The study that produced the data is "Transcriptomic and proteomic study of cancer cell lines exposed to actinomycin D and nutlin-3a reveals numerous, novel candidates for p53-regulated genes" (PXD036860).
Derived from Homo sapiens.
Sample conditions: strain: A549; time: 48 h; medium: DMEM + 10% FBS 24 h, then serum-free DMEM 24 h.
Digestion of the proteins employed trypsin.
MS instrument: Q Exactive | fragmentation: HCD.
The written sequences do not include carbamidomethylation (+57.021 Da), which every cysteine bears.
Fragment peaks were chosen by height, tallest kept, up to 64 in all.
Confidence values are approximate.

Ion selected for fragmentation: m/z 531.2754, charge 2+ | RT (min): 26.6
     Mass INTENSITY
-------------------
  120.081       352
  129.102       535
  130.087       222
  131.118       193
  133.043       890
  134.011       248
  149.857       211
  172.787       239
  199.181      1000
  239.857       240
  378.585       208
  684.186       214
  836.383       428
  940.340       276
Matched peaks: 836.383 (y_8)
Potential peptides: {"KPATDGM(+15.99)AVR": "low"}
Precursor neutral mass: 1060.536 Da